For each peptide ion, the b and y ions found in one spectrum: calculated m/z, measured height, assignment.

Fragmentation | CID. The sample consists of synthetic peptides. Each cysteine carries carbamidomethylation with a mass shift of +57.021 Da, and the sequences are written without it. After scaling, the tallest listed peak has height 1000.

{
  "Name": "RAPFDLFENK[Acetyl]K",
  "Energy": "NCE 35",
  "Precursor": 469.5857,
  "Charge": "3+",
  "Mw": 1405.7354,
  "mz": [147.113, 228.146, 280.656, 294.150, 317.218, 325.198, 350.692, 354.190, 410.732, 424.227, 431.261, 488.748, 541.779, 545.769, 560.304, 587.294, 630.822, 700.378, 707.372, 820.456, 847.446],
  "relInt": [20, 20, 60, 40, 30, 10, 460, 630, 280, 820, 370, 400, 50, 30, 1000, 520, 160, 860, 520, 20, 60],
  "ann": ["y1", "b2", "y4++", "b5++", "y2", "b3", "b6++", "y5++", "y6++", "b7++", "y3", "b8++", "y8++", "b9++", "y4", "b5", "b10++", "b6", "y5", "y6", "b7"]
}

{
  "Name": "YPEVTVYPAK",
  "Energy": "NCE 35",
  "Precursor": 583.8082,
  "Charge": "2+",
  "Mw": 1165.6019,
  "mz": [218.150, 261.123, 315.203, 390.166, 453.750, 478.266, 489.234, 502.277, 577.334, 678.382, 689.350, 777.451, 852.414, 906.493, 1003.546, 1020.504],
  "relInt": [10, 130, 190, 140, 20, 210, 120, 1000, 70, 420, 60, 220, 60, 340, 80, 40],
  "ann": ["y2", "b2", "y3", "b3", "y8++", "y4", "b4", "y9++", "y5", "y6", "b6", "y7", "b7", "y8", "y9", "b9"]
}

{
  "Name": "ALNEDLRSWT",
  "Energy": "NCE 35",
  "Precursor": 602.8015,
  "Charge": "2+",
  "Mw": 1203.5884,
  "mz": [185.128, 299.171, 306.145, 393.177, 428.214, 450.233, 453.719, 510.741, 543.241, 549.278, 567.283, 656.325, 662.362, 777.389, 812.426, 899.458, 906.432, 1020.474, 1085.537],
  "relInt": [40, 50, 30, 50, 60, 10, 20, 340, 1000, 250, 70, 90, 160, 250, 350, 190, 140, 260, 180],
  "ann": ["b2", "b3", "y2", "y3", "b4", "b8++", "y7++", "y8++", "b5", "y4", "y9++", "b6", "y5", "y6", "b7", "b8", "y7", "y8", "b9"]
}

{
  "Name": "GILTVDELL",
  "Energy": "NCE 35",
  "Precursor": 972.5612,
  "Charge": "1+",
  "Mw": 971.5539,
  "mz": [385.245, 484.313, 588.324, 599.340, 689.372, 728.383, 802.456, 841.467],
  "relInt": [36, 89, 36, 71, 125, 375, 107, 1000],
  "ann": ["b4", "b5", "y5", "b6", "y6", "b7", "y7", "b8"]
}

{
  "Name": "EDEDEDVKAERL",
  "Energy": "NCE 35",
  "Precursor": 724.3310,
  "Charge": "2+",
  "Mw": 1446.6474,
  "mz": [245.077, 415.740, 417.246, 480.261, 488.283, 489.146, 537.775, 602.296, 616.378, 618.189, 658.784, 659.810, 715.446, 830.473, 832.284, 959.516, 960.379, 1074.543],
  "relInt": [20, 60, 10, 60, 20, 30, 40, 210, 150, 20, 20, 170, 1000, 70, 20, 70, 30, 30],
  "ann": ["b2", "y7++", "y3", "y8++", "y4", "b4", "y9++", "y10++", "y5", "b5", "b11++", "y11++", "y6", "y7", "b7", "y8", "b8", "y9"]
}

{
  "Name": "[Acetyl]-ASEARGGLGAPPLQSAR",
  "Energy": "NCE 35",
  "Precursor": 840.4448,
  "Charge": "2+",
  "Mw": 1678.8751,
  "mz": [330.130, 333.188, 401.167, 461.247, 505.257, 557.268, 574.331, 614.289, 640.365, 671.383, 675.884, 740.405, 768.436, 783.921, 784.395, 896.495, 912.453, 1009.579, 1066.600, 1106.559, 1123.622, 1219.643, 1347.702, 1434.734, 1505.771],
  "relInt": [30, 20, 20, 30, 30, 110, 10, 20, 40, 90, 1000, 40, 600, 20, 70, 260, 560, 90, 70, 20, 340, 70, 50, 30, 90],
  "ann": ["b3", "y3", "b4", "y4", "b11++", "b5", "y5", "b6", "y13++", "y6", "y14++", "y15++", "y7", "y16++", "b8", "y9", "b10", "y10", "y11", "b12", "y12", "b13", "b14", "b15", "b16"]
}